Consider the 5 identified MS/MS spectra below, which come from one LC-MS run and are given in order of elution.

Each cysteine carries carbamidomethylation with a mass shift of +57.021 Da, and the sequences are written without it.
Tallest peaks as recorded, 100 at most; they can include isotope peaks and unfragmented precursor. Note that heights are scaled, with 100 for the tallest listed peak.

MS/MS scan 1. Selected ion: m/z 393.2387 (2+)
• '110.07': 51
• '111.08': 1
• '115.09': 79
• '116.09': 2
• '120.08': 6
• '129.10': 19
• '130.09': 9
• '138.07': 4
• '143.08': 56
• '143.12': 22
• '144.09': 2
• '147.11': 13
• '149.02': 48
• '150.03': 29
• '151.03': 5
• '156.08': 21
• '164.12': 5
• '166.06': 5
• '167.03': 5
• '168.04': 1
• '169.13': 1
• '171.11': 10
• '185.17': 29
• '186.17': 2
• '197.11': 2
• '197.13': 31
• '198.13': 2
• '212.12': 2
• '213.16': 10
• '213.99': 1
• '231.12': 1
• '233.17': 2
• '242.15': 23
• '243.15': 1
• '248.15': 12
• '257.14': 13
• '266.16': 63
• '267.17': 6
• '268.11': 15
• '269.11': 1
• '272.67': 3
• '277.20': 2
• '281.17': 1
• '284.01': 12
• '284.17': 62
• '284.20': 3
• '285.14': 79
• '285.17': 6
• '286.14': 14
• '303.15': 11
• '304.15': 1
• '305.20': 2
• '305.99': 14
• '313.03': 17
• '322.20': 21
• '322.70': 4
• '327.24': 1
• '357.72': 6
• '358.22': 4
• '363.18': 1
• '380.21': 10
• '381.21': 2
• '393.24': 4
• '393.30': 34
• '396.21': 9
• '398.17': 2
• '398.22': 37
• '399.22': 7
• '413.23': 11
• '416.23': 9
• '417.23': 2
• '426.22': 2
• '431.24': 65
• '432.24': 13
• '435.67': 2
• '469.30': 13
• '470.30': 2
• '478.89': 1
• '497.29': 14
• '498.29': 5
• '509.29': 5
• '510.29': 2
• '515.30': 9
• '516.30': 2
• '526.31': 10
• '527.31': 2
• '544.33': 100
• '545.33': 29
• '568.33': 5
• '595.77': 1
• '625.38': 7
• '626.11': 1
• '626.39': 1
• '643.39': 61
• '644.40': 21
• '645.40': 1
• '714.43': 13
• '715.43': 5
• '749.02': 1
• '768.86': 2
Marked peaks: 147.11 (y1 +K), 284.17 (y2 +H), 431.24 (y3 +F), 544.33 (y4 +L), 272.67 (y4++), 643.39 (y5 +V), 322.20 (y5++), 714.43 (y6 +A), 357.72 (y6++), 143.08 (b2 +AA), 242.15 (b3 +V), 129.10 (y1-H2O), 130.09 (y1-NH3), 266.16 (y2-H2O), 413.23 (y3-H2O), 526.31 (y4-H2O), 115.09 (a2), 393.24 (p++), 143.12 (int. AV-CO), 171.11 (int. AV), 185.17 (int. VL-CO), 213.16 (int. VL), 257.14 (int. FH-CO), 284.20 (int. AVL), 285.14 (int. FH), 398.22 (int. LFH), 497.29 (int. VLFH), 110.07 (imm H), 120.08 (imm F), 111.08 (imm H 13C), 116.09 (a2 13C), 144.09 (b2 13C), 186.17 (int. VL-CO 13C), 243.15 (b3 13C), 267.17 (y2-H2O 13C), 285.17 (y2 13C), 286.14 (int. FH 13C), 322.70 (y5++ 13C), 358.22 (y6++ 13C), 399.22 (int. LFH 13C), 432.24 (y3 13C), 498.29 (int. VLFH 13C), 527.31 (y4-H2O 13C), 545.33 (y4 13C), 644.40 (y5 13C), 645.40 (y5 13C2), 715.43 (y6 13C)
Putative peptide: AAVLFHK (99%)
Intensity explained: 73%
Organism: Homo sapiens

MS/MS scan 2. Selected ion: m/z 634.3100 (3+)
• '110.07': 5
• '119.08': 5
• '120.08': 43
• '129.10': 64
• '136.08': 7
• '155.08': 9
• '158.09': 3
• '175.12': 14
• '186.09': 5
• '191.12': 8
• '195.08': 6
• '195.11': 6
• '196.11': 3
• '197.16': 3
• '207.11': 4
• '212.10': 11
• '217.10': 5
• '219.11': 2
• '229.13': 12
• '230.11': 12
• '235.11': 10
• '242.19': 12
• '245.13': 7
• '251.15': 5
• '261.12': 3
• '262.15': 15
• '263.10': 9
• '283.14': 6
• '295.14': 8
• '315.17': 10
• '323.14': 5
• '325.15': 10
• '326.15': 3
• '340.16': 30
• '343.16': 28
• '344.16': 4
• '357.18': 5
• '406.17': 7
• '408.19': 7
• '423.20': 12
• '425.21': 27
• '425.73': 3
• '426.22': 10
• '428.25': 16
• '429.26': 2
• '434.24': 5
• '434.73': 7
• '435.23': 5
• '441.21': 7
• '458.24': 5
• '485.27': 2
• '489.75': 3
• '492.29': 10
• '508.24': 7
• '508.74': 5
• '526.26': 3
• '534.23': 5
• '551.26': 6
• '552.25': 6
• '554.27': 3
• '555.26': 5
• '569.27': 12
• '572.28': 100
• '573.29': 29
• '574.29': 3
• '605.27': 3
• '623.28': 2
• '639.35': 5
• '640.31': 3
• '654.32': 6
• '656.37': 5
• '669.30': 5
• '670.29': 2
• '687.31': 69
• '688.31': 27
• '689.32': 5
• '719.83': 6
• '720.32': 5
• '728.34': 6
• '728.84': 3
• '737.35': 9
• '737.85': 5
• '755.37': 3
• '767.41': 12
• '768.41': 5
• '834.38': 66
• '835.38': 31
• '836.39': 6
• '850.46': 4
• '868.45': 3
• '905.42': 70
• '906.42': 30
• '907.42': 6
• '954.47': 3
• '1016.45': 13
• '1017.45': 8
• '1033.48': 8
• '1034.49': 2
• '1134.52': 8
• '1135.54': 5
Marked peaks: 175.12 (y1 +R), 262.15 (y2 +S), 425.21 (y3 +Y), 572.28 (y4 +F), 687.31 (y5 +D), 834.38 (y6 +F), 905.42 (y7 +A), 1033.48 (y8 +Q), 1134.52 (y9 +T), 242.19 (b2 +LK), 428.25 (b4 +GE), 639.35 (b7 +PGG), 767.41 (b8 +Q), 868.45 (b9 +T), 434.73 (b9++), 158.09 (y1-NH3), 245.13 (y2-NH3), 408.19 (y3-NH3), 554.27 (y4-H2O), 669.30 (y5-H2O), 670.29 (y5-NH3), 1016.45 (y8-NH3), 508.24 (y8-H2O++), 623.28 (y10-NH3++), 728.34 (y13-H2O++), 425.73 (b9-H2O++), 489.75 (b10-H2O++), 155.08 (int. PG), 186.09 (int. GQ), 191.12 (int. AF-CO), 212.10 (int. PGG), 219.11 (int. AF), 230.11 (int. QT), 235.11 (int. FD-CO), 263.10 (int. FD), 315.17 (int. KGE), 340.16 (int. PGGQ), 441.21 (int. PGGQT), 569.27 (int. PGGQTQ), 120.08 (imm F), 136.08 (imm Y), 426.22 (y3 13C), 429.26 (b4 13C), 435.23 (b9++ 13C), 508.74 (y8-H2O++ 13C), 573.29 (y4 13C), 574.29 (y4 13C2), 688.31 (y5 13C), 689.32 (y5 13C2), 768.41 (b8 13C), 835.38 (y6 13C), 836.39 (y6 13C2), 906.42 (y7 13C), 907.42 (y7 13C2), 1017.45 (y8-NH3 13C), 1034.49 (y8 13C), 1135.54 (y9 13C)
Putative peptide: LKGEPGGQTQAFDFYSR (98%)
Intensity explained: 73%
Organism: Homo sapiens

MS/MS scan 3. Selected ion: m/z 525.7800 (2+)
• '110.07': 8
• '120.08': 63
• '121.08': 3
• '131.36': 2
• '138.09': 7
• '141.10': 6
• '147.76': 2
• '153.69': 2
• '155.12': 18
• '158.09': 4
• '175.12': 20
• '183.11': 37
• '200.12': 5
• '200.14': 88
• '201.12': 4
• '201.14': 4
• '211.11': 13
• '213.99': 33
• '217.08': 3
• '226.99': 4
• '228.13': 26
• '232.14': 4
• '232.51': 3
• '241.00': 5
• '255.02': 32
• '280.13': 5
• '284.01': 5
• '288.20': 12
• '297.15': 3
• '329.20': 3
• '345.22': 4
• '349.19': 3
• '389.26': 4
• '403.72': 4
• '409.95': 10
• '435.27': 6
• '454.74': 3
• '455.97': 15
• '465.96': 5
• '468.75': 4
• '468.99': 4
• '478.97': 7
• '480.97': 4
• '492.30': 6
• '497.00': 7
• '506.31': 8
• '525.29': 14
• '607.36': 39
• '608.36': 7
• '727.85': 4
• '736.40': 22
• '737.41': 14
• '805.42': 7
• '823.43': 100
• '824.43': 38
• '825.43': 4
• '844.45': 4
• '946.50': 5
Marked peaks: 175.12 (y1 +R), 288.20 (y2 +I), 435.27 (y3 +F), 506.31 (y4 +A), 607.36 (y5 +T), 736.40 (y6 +E), 823.43 (y7 +S), 228.13 (b2 +NL), 158.09 (y1-NH3), 805.42 (y7-H2O), 211.11 (b2-NH3), 297.15 (b3-H2O), 200.14 (a2), 183.11 (int. LS-H2O), 201.12 (int. LS), 217.08 (int. SE), 120.08 (imm F), 121.08 (imm F 13C), 201.14 (a2 13C), 608.36 (y5 13C), 737.41 (y6 13C), 824.43 (y7 13C), 825.43 (y7 13C2)
Putative peptide: NLSETAFIR (90%)
Intensity explained: 68%
Organism: Homo sapiens

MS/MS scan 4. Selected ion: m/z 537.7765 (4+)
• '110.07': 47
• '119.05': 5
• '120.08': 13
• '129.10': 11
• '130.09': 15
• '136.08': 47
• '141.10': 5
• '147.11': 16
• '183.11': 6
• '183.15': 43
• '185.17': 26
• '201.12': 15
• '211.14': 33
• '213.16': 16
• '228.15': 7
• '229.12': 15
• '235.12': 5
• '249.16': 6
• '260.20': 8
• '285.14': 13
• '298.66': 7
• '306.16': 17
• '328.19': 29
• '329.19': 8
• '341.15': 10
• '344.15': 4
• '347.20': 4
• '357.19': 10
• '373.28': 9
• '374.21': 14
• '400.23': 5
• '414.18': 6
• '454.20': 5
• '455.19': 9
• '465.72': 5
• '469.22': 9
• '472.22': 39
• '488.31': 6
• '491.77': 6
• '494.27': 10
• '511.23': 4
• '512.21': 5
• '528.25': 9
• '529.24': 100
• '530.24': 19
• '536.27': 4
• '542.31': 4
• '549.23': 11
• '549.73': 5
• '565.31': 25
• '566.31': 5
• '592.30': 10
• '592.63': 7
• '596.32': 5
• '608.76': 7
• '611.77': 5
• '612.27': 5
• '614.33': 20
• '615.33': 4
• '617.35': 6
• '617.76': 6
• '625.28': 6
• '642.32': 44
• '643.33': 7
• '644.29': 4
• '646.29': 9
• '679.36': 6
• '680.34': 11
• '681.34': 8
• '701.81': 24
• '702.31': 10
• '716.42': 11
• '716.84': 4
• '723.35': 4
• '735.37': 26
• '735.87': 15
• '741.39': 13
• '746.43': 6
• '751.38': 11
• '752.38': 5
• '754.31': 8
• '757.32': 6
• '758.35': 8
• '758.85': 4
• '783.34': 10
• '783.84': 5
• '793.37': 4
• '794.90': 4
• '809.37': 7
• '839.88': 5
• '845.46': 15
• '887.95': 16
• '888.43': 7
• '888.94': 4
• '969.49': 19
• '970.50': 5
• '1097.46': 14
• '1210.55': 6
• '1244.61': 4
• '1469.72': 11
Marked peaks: 147.11 (y1 +K), 260.20 (y2 +I), 373.28 (y3 +L), 488.31 (y4 +D), 617.35 (y5 +E), 716.42 (y6 +V), 845.46 (y7 +E), 491.77 (y8++ +H), 565.31 (y9++ +F), 1244.61 (y10 +D), 1469.72 (y12 +PQ), 735.37 (y12++), 887.95 (y15++ +PAH), 592.30 (y15+++), 969.49 (y16++ +Y), 211.14 (b2 +PL), 374.21 (b3 +Y), 542.31 (b5 +PA), 679.36 (b6 +H), 716.84 (b12++), 129.10 (y1-H2O), 130.09 (y1-NH3), 794.90 (y13-H2O++), 183.15 (a2), 306.16 (int. PAH), 341.15 (int. PQD), 344.15 (int. VED), 414.18 (int. FHE), 469.22 (int. YPAH), 646.29 (int. PAHPQD), 110.07 (imm H), 120.08 (imm F), 136.08 (imm Y), 735.87 (y12++ 13C)
Putative peptide: PLYPAHPQDFHEVEDLIK (99%)
Intensity explained: 41%
Organism: Homo sapiens
Likely interfering peptide: M[Oxidation]KLPIFIADAFTAR, charge 3, m/z 537.30; its peaks: 347.20 (y3), 494.27 (y4), 680.34 (y6), 746.43 (b6), 751.38 (y7)

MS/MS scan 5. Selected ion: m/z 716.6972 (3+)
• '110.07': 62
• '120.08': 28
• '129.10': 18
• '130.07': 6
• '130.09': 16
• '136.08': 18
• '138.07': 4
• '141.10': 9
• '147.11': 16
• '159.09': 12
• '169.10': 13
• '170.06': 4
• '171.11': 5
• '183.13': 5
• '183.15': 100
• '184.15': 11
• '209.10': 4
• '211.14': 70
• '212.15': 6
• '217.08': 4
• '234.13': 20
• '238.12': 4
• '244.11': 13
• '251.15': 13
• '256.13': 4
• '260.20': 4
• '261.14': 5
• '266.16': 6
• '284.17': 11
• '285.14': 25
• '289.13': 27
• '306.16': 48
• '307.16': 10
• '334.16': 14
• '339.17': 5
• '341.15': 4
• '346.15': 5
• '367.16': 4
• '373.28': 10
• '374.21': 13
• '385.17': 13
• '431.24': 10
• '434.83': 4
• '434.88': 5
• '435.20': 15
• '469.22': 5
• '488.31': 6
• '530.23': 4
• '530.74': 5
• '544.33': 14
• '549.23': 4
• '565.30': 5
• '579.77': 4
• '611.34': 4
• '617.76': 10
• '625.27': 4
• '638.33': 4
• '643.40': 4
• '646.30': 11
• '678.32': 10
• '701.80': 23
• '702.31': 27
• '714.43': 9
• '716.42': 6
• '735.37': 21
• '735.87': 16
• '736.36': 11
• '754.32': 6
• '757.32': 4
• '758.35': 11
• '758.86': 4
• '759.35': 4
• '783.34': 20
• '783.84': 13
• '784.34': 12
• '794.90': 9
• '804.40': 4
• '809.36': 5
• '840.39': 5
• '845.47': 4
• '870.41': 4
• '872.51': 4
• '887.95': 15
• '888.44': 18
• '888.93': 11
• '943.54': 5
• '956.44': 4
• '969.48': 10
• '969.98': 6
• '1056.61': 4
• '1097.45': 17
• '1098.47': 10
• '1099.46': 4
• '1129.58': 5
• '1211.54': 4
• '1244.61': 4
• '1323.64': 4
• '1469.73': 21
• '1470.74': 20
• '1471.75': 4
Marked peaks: 147.11 (y1 +K), 260.20 (y2 +I), 373.28 (y3 +L), 488.31 (y4 +D), 845.47 (y7 +EVE), 1129.58 (y9 +FH), 565.30 (y9++), 1244.61 (y10 +D), 1469.73 (y12 +PQ), 735.37 (y12++), 887.95 (y15++ +PAH), 969.48 (y16++ +Y), 211.14 (b2 +PL), 374.21 (b3 +Y), 129.10 (y1-H2O), 130.09 (y1-NH3), 678.32 (y11-NH3++), 794.90 (y13-H2O++), 183.15 (a2), 141.10 (int. PA-CO), 169.10 (int. PA), 209.10 (int. AH), 285.14 (int. FH), 306.16 (int. PAH), 341.15 (int. PQD), 469.22 (int. YPAH), 625.27 (int. PQDFH), 646.30 (int. PAHPQD), 754.32 (int. PQDFHE), 110.07 (imm H), 120.08 (imm F), 136.08 (imm Y), 184.15 (a2 13C), 212.15 (b2 13C), 307.16 (int. PAH 13C), 735.87 (y12++ 13C), 888.44 (y15++ 13C), 969.98 (y16++ 13C), 1470.74 (y12 13C), 1471.75 (y12 13C2)
Putative peptide: PLYPAHPQDFHEVEDLIK (99%)
Intensity explained: 58%
Organism: Homo sapiens

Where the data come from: Source organism: Homo sapiens. Acquired with HCD fragmentation.